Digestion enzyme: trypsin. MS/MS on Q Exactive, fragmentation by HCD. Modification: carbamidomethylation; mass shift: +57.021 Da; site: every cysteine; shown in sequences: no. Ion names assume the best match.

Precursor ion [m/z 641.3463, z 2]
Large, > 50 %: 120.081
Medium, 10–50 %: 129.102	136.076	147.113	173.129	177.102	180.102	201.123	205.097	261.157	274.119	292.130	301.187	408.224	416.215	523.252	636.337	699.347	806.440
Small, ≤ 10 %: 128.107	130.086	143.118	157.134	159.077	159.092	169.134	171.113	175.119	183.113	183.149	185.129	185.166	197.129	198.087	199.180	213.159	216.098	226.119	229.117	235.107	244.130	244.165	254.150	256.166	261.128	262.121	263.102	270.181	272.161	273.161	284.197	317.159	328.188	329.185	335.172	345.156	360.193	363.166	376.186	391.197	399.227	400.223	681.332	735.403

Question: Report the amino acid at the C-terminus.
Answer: Lysine, written K.

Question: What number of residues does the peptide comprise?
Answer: 12 residues long.

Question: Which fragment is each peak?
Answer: 147.113 = y1; 261.157 = y2; 408.224 = y3; 523.252 = y4; 636.337 = y5; 735.403 = y6; 806.440 = y7; 205.097 = b2; 292.130 = b3; 363.166 = b4; 129.102 = y1-H2O; 130.086 = y1-NH3; 244.130 = y2-NH3; 391.197 = y3-NH3; 274.119 = b3-H2O; 345.156 = b4-H2O; 177.102 = a2; 335.172 = a4; 143.118 = int AV-CO; 157.134 = int AL-CO; 159.077 = int SA; 171.113 = int AV; 185.129 = int AL; 185.166 = int VL-CO; 198.087 = int GSA-H2O; 201.123 = int LD-CO; 213.159 = int VL; 216.098 = int GSA; 229.117 = int LD; 235.107 = int DF-CO; 254.150 = int SAL-H2O; 256.166 = int ALA; 262.121 = int FN; 263.102 = int DF; 272.161 = int SAL; 284.197 = int LAV; 328.188 = int VLD; 329.185 = int GSAL; 376.186 = int LDF; 399.227 = int AVLD; 120.081 = imm. F

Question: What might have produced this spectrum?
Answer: FGSALAVLDFNK (very strong, 99%)

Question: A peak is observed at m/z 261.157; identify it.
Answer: The ion observed at m/z 261.157 is y2. It represents the last 2 residues (NK), charge 1+.

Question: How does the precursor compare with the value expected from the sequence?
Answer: Against the calculated m/z of 641.3455, the error is +1.2 ppm.